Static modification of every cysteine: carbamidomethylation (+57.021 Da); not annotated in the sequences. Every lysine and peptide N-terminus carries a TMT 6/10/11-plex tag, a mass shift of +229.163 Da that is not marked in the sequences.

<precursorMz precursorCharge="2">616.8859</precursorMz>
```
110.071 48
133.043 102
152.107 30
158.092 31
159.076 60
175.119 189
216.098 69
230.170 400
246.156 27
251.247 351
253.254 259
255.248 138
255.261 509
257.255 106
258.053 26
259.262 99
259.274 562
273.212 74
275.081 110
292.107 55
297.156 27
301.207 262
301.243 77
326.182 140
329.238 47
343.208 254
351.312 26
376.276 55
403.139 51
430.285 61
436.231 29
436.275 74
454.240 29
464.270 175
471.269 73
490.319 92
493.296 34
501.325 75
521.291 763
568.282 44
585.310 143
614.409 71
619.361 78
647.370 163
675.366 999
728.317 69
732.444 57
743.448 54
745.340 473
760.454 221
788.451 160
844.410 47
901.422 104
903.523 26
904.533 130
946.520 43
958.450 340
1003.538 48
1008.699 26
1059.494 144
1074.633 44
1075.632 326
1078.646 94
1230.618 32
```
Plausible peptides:
1. VTALEGGK - 0.90
Chemical formula: C49[13C]8H99N11[15N]2O16; Calculated mass: 1231.7542 Da; Matched intensity: 13%; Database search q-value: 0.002; Taxon: Mytilus galloprovincialis; Neutral mass: 1231.757 Da; Residues the ladder does not order: none
Peak assignments:
- y(1), 376.28
- y(3), 490.32
- y(4), 619.36
- y(5), 732.44
- y(7), 904.53
- b(1), 329.24
- b(2), 430.29
- b(3), 501.33
- b(4), 614.41
- b(5), 743.45
- a(1), 301.24
- tag ion, 230.17
Another precursor seems to contribute: AYGPGLTGGVCNQPAR (3+, m/z 616.32): y(1) 175.12, y(2) 246.16, y(3) 343.21, b(2) 464.27, y(4) 471.27, b(3) 521.29, y(5) 585.31, b(5) 675.37, y(6) 745.34, b(6) 788.45, y(7) 844.41, b(8) 946.52, y(9) 958.45, b(9) 1003.54, y(10) 1059.49

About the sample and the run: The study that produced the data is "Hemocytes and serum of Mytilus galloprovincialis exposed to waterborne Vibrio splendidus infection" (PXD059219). Sample from Mytilus galloprovincialis. Mediterranean mussels were challenged with waterborne Vibrio splendidus for 24 hours and hemolymph proteomes were compared with unchallenged controls. Hemocytes and serum were analysed separately, each as a TMT 10-plex of 5 control and 5 infected pools, fractionated into 8 high-pH fractions. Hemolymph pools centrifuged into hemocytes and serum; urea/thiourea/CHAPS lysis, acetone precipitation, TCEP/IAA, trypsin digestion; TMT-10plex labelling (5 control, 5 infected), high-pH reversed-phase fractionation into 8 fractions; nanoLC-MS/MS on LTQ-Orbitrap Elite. Recorded for this sample: run type: fraction series; material: hemocytes; tmt mix: 5 control and 5 Vibrio splendidus infected pools; fraction: high pH fraction 5. Proteins were cut into peptides with trypsin. The data come from LTQ Orbitrap Elite.